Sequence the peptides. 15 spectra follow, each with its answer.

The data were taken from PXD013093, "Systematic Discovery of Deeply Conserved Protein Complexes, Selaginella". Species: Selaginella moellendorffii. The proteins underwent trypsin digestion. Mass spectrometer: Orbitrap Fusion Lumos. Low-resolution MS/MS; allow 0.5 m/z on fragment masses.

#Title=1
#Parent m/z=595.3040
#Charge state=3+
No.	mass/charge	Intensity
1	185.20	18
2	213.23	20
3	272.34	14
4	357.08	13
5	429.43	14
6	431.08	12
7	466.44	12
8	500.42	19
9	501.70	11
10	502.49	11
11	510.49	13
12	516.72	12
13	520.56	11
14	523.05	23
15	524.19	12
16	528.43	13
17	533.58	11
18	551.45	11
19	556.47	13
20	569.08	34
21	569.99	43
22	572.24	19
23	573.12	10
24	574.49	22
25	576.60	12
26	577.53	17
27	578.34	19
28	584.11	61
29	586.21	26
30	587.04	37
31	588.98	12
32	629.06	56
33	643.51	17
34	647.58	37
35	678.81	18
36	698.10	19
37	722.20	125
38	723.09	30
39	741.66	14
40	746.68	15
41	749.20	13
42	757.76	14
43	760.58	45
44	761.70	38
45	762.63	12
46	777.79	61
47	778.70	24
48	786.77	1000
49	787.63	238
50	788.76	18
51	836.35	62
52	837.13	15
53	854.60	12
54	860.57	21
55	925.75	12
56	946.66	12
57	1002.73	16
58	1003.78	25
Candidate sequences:
1. LVESVLDSAKDEYTSK (0.90)
Peak assignments:
| m/z | ion |
|---|---|
| 629.06 | y11 2+ |
| 722.20 | y13 2+ |
| 786.77 | y14 2+ |

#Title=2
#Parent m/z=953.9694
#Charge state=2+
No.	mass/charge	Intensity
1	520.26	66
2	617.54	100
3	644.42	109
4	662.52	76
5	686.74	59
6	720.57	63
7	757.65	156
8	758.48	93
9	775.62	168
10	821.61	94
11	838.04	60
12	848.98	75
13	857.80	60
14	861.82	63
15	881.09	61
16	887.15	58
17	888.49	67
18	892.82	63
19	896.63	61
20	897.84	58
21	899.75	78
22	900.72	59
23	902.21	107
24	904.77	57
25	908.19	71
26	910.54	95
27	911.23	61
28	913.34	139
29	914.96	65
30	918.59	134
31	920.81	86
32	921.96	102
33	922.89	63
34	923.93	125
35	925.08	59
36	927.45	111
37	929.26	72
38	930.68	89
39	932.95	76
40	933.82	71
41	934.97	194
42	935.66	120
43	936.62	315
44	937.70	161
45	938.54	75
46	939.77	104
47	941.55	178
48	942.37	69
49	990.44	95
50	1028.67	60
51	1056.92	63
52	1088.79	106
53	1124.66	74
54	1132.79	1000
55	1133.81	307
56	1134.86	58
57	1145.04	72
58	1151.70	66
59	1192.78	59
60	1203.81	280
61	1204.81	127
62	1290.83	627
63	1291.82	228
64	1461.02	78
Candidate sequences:
1. FIDAGISAPDVTTVEDEK (0.90)
Peak assignments:
| m/z | ion |
|---|---|
| 617.54 | b6 |
| 720.57 | y6 |
| 757.65 | b8-H2O or y15-H2O 2+ |
| 775.62 | b8 |
| 821.61 | y7 |
| 920.81 | y8 |
| 1132.79 | y10 |
| 1133.81 | y10 iso1 |
| 1203.81 | y11 |
| 1204.81 | y11 iso1 |
| 1290.83 | y12 |
| 1291.82 | y12 iso1 |
| 1461.02 | y14 |

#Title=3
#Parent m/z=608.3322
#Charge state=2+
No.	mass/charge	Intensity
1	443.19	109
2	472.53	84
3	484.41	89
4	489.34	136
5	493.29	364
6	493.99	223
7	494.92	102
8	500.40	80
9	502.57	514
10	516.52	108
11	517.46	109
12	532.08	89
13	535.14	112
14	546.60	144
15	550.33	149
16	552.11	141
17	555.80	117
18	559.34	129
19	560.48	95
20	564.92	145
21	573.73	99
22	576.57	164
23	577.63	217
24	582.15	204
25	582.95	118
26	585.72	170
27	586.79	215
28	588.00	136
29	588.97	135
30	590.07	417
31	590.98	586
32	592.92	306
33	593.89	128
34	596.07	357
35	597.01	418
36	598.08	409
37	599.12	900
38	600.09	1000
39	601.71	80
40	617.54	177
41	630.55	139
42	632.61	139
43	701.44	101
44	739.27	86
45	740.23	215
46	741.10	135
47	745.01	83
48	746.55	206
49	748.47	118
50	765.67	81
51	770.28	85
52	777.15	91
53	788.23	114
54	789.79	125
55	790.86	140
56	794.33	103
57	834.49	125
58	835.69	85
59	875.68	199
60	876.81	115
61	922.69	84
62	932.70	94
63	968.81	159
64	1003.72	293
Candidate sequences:
1. IVQEEGAGALTK (0.99)
Peak assignments:
| m/z | ion |
|---|---|
| 489.34 | y5 |
| 502.57 | y10 2+ |
| 617.54 | y7 |
| 746.55 | y8 |
| 875.68 | y9 |
| 876.81 | y9 iso1 |
| 968.81 | b10 |
| 1003.72 | y10 |

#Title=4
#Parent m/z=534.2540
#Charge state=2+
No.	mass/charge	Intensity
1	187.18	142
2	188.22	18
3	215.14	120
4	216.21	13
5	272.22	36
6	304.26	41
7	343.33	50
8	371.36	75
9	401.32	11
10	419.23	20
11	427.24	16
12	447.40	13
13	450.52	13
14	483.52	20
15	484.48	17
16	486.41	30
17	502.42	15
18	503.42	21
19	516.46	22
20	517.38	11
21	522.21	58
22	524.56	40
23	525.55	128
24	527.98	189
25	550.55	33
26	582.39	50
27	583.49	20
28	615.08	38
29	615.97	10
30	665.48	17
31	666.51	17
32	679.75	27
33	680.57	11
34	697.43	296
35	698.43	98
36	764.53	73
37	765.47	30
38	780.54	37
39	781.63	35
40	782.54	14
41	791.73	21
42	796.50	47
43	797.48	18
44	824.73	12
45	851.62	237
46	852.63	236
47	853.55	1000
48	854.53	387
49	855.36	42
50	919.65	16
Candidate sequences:
1. TLGVDYDER (0.99)
Peak assignments:
| m/z | ion |
|---|---|
| 187.18 | a2 |
| 215.14 | b2 |
| 272.22 | b3 |
| 304.26 | y2 |
| 343.33 | a4 |
| 371.36 | b4 |
| 419.23 | y3 |
| 486.41 | b5 |
| 525.55 | p-H2O 2+ |
| 582.39 | y4 |
| 583.49 | y4 iso1 |
| 697.43 | y5 |
| 698.43 | y5 iso1 |
| 764.53 | b7 |
| 765.47 | b7 iso1 |
| 796.50 | y6 |
| 797.48 | y6 iso1 |
| 853.55 | y7 |
| 854.53 | y7 iso1 |

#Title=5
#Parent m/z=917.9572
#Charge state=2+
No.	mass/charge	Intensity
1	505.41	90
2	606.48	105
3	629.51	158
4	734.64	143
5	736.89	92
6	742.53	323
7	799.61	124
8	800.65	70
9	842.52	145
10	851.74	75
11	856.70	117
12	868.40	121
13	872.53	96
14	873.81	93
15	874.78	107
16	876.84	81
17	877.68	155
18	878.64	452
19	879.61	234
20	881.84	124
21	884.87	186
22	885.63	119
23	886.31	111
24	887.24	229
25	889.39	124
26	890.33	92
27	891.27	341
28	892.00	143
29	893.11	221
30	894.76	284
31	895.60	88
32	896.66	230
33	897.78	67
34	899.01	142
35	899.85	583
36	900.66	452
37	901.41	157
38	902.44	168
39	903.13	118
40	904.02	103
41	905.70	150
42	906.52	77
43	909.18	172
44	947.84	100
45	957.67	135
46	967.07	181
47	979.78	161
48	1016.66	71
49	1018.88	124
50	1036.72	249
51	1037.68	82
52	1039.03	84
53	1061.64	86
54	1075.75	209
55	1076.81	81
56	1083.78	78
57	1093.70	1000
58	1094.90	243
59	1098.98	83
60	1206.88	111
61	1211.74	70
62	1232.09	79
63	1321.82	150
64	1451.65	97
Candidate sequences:
1. ALAEEDIGGTGSGATGTTVK (0.90)
Peak assignments:
| m/z | ion |
|---|---|
| 505.41 | y5 |
| 606.48 | y6 |
| 629.51 | b6 |
| 734.64 | y8 |
| 742.53 | b7 |
| 799.61 | b8 |
| 800.65 | b8 iso1 |
| 856.70 | b9 |
| 878.64 | y10 |
| 879.61 | y10 iso1 |
| 909.18 | p-H2O 2+ |
| 957.67 | b10 |
| 979.78 | y11 |
| 1036.72 | y12 |
| 1037.68 | y12 iso1 |
| 1083.78 | b12-H2O |
| 1093.70 | y13 |
| 1094.90 | y13 iso1 |
| 1206.88 | y14 |
| 1211.74 | b14-H2O |
| 1321.82 | y15 |

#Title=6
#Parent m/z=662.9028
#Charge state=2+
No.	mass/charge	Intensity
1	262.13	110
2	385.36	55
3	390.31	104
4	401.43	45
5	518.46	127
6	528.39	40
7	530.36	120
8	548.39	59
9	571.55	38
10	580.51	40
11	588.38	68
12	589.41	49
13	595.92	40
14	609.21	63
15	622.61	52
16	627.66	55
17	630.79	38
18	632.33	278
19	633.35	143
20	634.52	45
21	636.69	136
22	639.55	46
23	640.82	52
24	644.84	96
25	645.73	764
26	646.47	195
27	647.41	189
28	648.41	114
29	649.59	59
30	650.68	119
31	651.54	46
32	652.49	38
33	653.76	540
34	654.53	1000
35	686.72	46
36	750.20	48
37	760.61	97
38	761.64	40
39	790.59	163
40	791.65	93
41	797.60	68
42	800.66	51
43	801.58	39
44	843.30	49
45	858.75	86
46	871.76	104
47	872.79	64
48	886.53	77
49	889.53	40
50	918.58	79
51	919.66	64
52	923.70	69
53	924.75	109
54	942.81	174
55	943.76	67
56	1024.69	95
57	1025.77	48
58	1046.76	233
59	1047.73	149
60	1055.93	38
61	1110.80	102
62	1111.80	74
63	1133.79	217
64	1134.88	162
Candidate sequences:
1. VGLIAANDGILLR (0.98)
Peak assignments:
| m/z | ion |
|---|---|
| 401.43 | y3 |
| 571.55 | y5 |
| 622.61 | b7-NH3 |
| 639.55 | b7 |
| 653.76 | p-H2O 2+ |
| 686.72 | y6 |
| 800.66 | y7 |
| 871.76 | y8 |
| 872.79 | y8 iso1 |
| 924.75 | b10 |
| 942.81 | y9 |
| 943.76 | y9 iso1 |
| 1055.93 | y10 |
| 1133.79 | b12-NH3 |
| 1134.88 | b12-NH3 iso1 |

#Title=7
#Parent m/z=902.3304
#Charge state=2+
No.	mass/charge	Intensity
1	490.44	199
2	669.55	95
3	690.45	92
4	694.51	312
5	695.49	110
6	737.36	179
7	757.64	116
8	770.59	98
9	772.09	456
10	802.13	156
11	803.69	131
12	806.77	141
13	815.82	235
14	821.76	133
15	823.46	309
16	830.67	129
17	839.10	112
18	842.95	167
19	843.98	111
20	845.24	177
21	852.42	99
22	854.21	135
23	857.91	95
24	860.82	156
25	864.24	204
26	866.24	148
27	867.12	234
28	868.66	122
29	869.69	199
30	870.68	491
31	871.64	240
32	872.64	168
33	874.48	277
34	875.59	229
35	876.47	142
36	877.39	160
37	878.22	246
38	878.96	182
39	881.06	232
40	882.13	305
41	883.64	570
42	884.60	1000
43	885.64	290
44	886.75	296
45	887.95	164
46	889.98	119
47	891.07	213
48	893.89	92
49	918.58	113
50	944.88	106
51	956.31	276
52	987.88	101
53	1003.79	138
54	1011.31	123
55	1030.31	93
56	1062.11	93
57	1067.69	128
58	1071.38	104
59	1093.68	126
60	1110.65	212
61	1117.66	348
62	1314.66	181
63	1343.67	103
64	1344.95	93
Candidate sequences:
1. DSEEEM[Oxidation]DEEGFDAER (0.90)
Peak assignments:
| m/z | ion |
|---|---|
| 490.44 | y4 |
| 694.51 | y6 |
| 695.49 | y6 iso1 |
| 737.36 | b6 |
| 823.46 | y7 |
| 852.42 | b7 |
| 1067.69 | y9 |
| 1110.65 | b9 |
| 1314.66 | b11 |
| 1343.67 | y11 |

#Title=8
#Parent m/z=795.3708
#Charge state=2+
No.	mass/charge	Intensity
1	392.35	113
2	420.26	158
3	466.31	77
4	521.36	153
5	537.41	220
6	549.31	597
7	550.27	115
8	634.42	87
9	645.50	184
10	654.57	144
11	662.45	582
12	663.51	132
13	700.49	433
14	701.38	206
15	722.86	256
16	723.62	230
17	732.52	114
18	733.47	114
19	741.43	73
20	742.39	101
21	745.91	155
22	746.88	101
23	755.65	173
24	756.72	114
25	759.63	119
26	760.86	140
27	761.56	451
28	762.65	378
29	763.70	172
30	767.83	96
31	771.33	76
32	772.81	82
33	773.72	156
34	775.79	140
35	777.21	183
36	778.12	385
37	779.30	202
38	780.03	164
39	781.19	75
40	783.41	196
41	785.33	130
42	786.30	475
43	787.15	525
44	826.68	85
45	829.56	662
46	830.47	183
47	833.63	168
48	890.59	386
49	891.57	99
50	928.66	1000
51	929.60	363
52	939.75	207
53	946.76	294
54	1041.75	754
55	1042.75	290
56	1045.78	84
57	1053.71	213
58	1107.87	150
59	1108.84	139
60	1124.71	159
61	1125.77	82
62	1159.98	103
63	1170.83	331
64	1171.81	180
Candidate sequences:
1. [Gln->pyro-Glu]-QGNHEIVEYAYQR (0.99)
Peak assignments:
| m/z | ion |
|---|---|
| 392.35 | a4 |
| 420.26 | b4 |
| 466.31 | y3 |
| 521.36 | a5 |
| 537.41 | y4 |
| 549.31 | b5 |
| 550.27 | b5 iso1 |
| 634.42 | a6 |
| 645.50 | b6-NH3 or y10-H2O 2+ |
| 654.57 | y10 2+ |
| 662.45 | b6 |
| 663.51 | b6 iso1 |
| 700.49 | y5 |
| 701.38 | y5 iso1 |
| 761.56 | b7 |
| 786.30 | p-H2O 2+ |
| 829.56 | y6 |
| 830.47 | y6 iso1 |
| 890.59 | b8 |
| 891.57 | b8 iso1 |
| 928.66 | y7 |
| 929.60 | y7 iso1 |
| 1041.75 | y8 |
| 1042.75 | y8 iso1 |
| 1053.71 | b9 |
| 1124.71 | b10 |
| 1125.77 | b10 iso1 |
| 1170.83 | y9 |
| 1171.81 | y9 iso1 |

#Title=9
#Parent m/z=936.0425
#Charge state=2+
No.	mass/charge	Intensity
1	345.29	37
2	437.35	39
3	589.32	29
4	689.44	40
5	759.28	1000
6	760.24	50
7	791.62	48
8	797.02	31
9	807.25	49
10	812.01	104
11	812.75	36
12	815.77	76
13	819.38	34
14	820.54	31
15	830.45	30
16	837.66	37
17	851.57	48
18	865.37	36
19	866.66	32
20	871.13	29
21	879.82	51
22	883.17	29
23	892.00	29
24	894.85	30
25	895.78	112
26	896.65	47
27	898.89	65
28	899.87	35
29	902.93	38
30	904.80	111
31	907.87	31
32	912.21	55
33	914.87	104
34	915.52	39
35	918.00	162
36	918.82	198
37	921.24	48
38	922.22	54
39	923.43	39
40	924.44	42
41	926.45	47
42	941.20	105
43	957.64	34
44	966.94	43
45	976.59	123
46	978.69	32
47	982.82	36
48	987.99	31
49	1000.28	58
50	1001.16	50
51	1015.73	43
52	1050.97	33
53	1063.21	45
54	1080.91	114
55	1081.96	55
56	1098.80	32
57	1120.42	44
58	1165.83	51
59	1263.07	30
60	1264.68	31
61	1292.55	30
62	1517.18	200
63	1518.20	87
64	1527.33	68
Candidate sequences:
1. [Acetyl]-AQLPPLENAPINLIGLR (0.90)
Peak assignments:
| m/z | ion |
|---|---|
| 345.29 | y3 |
| 759.28 | y14 2+ |
| 791.62 | b7 |
| 815.77 | y15 2+ |
| 879.82 | y16 2+ |
| 895.78 | y8 |
| 896.65 | y8 iso1 |
| 966.94 | y9 |
| 976.59 | b9 |
| 1080.91 | y10 |
| 1081.96 | y10 iso1 |
| 1517.18 | y14 |
| 1518.20 | y14 iso1 |

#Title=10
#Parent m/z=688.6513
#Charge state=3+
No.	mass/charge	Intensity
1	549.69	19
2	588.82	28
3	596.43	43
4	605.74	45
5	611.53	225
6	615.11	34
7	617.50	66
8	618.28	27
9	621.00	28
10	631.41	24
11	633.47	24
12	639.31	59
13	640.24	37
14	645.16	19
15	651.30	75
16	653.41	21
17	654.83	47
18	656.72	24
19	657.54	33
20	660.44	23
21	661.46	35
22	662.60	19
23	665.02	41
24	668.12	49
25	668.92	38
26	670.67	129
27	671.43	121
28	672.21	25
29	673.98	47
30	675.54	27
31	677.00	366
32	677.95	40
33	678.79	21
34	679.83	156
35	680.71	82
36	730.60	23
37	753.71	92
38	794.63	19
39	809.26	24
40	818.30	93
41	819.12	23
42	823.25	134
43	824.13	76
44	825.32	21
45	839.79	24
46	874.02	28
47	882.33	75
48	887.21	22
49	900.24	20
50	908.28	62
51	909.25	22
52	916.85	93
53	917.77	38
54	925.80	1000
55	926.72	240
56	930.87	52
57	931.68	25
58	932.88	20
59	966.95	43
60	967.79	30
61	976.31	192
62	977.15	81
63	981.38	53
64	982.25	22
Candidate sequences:
1. ITSQEEDVTDTQGSTHTSK (0.90)
Peak assignments:
| m/z | ion |
|---|---|
| 679.83 | y13-H2O 2+ |
| 753.71 | y14 2+ |
| 818.30 | y15 2+ |
| 925.80 | y17 2+ |
| 976.31 | y18 2+ |

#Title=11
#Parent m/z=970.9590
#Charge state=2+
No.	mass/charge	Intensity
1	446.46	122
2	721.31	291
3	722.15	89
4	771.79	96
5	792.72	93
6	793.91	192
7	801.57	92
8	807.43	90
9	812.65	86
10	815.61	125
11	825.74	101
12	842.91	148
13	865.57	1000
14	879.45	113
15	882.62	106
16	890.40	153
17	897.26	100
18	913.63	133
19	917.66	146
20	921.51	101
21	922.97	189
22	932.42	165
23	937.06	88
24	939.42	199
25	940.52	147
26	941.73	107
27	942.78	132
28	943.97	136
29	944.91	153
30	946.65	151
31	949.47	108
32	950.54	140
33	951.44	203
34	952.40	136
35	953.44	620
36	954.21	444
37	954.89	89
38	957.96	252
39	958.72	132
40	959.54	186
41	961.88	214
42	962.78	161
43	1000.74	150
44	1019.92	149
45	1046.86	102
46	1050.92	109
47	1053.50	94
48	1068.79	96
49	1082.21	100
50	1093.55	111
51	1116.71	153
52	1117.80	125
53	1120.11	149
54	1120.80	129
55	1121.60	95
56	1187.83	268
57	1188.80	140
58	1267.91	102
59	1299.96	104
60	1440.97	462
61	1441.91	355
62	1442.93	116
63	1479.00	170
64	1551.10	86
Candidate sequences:
1. GGVWTPGVAFGTTDYEQR (0.90)
Peak assignments:
| m/z | ion |
|---|---|
| 721.31 | y13 2+ |
| 771.79 | y14 2+ |
| 825.74 | b9 |
| 942.78 | y17 2+ |
| 1116.71 | y9 |
| 1117.80 | y9 iso1 |
| 1187.83 | y10 |
| 1188.80 | y10 iso1 |
| 1440.97 | y13 |
| 1441.91 | y13 iso1 |

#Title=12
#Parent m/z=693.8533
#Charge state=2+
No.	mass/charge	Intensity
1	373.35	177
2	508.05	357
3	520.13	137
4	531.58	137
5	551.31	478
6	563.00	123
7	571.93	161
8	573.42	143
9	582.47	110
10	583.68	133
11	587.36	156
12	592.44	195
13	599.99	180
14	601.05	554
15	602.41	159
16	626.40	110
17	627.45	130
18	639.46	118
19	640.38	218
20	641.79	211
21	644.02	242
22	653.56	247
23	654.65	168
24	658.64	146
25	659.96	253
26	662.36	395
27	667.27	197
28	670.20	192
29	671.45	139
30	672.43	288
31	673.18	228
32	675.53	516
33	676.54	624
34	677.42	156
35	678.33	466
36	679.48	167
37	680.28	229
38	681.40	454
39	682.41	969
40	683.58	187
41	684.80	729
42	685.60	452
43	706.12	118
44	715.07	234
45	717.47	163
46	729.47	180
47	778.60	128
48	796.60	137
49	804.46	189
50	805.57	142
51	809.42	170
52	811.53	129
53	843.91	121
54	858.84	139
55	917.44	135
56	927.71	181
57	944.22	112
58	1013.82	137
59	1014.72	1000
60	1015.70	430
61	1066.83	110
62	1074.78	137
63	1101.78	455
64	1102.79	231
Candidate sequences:
1. SVVSPLSDAANNGR (0.99)
Peak assignments:
| m/z | ion |
|---|---|
| 373.35 | b4 |
| 508.05 | y10 2+ |
| 551.31 | y11 2+ |
| 601.05 | y12 2+ |
| 602.41 | y6 |
| 670.20 | b7 |
| 684.80 | p-H2O 2+ |
| 717.47 | y7 |
| 804.46 | y8 |
| 917.44 | y9 |
| 1014.72 | y10 |
| 1015.70 | y10 iso1 |
| 1101.78 | y11 |
| 1102.79 | y11 iso1 |

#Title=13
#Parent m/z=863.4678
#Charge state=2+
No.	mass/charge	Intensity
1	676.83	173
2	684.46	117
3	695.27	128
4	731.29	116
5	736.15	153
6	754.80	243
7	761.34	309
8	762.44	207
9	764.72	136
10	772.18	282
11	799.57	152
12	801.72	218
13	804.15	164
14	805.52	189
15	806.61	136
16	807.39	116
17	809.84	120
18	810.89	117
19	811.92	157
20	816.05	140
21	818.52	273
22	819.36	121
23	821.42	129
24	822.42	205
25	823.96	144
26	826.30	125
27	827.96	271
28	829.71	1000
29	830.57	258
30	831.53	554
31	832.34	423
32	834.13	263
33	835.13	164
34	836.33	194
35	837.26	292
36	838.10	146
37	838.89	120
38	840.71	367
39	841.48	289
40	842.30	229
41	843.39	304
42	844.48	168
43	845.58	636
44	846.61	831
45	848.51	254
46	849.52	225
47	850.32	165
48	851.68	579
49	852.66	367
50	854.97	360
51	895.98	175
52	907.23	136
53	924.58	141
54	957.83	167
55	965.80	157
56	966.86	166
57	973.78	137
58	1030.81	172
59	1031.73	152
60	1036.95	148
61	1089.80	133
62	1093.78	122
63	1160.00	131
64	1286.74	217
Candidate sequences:
1. LAAAIQQGLVQEQSNR (0.90)
Peak assignments:
| m/z | ion |
|---|---|
| 761.34 | y6 |
| 848.51 | b9-H2O |
| 1093.78 | b11 |
| 1286.74 | y11 |

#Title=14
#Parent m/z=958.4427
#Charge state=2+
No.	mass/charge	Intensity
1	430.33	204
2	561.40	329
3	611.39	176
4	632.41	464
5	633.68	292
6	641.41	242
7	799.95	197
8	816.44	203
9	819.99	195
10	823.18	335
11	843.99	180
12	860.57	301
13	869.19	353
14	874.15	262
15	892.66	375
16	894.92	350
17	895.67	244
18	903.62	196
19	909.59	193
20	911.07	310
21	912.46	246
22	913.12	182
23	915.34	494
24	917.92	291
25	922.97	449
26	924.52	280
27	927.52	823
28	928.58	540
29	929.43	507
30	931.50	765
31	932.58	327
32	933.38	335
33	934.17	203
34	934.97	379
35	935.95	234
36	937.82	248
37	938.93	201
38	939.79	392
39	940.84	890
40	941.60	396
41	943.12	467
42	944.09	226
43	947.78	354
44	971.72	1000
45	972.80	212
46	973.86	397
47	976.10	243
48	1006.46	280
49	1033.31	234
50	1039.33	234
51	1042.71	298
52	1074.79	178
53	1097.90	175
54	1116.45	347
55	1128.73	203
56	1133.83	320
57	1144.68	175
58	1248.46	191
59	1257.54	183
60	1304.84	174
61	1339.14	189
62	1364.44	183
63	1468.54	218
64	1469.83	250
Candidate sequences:
1. ITDEDGNEAPEIAMPTGR (0.90)
Peak assignments:
| m/z | ion |
|---|---|
| 430.33 | y4 |
| 561.40 | y5 |
| 632.41 | y6 |
| 971.72 | y9 |
| 972.80 | y9 iso1 |
| 1042.71 | y10 |
| 1469.83 | b14-NH3 |

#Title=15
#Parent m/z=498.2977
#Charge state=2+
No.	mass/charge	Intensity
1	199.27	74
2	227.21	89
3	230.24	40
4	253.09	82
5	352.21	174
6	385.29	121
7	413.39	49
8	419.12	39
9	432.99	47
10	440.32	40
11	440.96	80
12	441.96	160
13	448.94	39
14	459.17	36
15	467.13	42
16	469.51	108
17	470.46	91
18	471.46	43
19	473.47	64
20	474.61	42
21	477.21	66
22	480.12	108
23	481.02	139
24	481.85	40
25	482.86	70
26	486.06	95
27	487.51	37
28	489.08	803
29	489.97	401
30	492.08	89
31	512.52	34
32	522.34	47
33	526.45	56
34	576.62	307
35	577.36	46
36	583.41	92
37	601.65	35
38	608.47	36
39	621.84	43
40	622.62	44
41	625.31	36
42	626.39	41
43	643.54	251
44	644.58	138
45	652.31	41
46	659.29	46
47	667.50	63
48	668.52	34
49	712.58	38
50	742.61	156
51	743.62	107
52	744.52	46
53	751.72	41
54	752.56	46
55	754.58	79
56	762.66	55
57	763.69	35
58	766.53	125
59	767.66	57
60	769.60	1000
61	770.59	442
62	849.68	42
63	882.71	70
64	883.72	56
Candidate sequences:
1. ILGEIVHSK (0.99)
Peak assignments:
| m/z | ion |
|---|---|
| 199.27 | a2 |
| 227.21 | b2 |
| 385.29 | y7 2+ or a4 |
| 413.39 | b4 |
| 441.96 | y8 2+ |
| 489.08 | p-H2O 2+ |
| 526.45 | b5 |
| 583.41 | y5 |
| 712.58 | y6 |
| 752.56 | y7-NH3 |
| 762.66 | b7 |
| 763.69 | b7 iso1 |
| 769.60 | y7 |
| 770.59 | y7 iso1 |
| 849.68 | b8 |
| 882.71 | y8 |